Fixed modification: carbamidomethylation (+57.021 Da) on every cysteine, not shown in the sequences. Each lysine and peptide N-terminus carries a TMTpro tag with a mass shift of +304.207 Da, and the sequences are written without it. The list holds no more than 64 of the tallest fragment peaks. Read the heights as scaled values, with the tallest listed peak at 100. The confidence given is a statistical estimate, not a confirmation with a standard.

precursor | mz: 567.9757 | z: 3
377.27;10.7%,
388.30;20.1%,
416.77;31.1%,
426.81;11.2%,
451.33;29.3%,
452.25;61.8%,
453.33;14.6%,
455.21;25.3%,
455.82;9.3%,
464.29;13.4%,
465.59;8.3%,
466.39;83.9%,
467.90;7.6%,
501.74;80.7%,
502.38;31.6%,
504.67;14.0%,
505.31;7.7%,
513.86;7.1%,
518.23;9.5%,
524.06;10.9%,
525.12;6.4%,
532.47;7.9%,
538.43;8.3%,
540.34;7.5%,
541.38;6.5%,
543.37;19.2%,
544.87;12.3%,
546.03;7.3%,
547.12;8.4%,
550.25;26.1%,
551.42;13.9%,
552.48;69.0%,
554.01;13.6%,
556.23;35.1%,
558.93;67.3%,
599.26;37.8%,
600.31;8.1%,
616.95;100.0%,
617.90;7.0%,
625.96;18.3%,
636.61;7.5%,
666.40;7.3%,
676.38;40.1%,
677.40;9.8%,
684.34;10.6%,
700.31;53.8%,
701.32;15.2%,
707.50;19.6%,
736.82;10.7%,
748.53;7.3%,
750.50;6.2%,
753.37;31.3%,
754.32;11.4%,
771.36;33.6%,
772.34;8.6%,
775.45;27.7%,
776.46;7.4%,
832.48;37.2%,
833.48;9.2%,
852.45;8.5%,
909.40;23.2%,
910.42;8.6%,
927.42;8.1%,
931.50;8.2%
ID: EEIVGVATFYNR
Match probability: 0.99
Mods: only the fixed ones; Elemental formula: C71[13C]7H121N17[15N]2O23; Calculated mass: 1700.9058 Da; Mass error: -0.3 ppm; Matched intensity: 56%; Bond coverage: 8 of 11; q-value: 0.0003; Precursor neutral mass: 1700.905 Da; Residues whose order the peaks leave open: E1-I3, N11-R12
Ion assignments: b9-H2O^2+ = 616.95 | b6^2+ = 466.39 | b7^2+ = 501.74 | b8^2+ = 552.48 | y3 = 452.25 | y5 = 700.31 | b3 = 676.38 | y4 = 599.26 | b5 = 832.48 | y6 = 771.36 | b4 = 775.45 | b10^2+ = 707.50 | b9^2+ or y11-H2O^2+ = 625.96 | y5 iso1 = 701.32 | y3 iso1 = 453.33 | y8^2+ = 464.29 | b3 iso1 = 677.40 | b5 iso1 = 833.48 | y6 iso1 = 772.34 | b6 = 931.50 | y8 = 927.42 | y4 iso1 = 600.31 | b4 iso1 = 776.46 | y9^2+ = 513.86

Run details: Taxon: Homo sapiens. Sample conditions: material: retina (macular punch inferior to fovea); mixed in multiplex: post-mortem interval 12 h and 18 h, 7 donors; fraction: high pH fraction 26% acetonitrile. Digestion of the proteins employed trypsin. The peptide ions were fragmented by CID; the mass spectrometer was Orbitrap Eclipse. Fragment masses are of low resolution, good to about 0.5 m/z.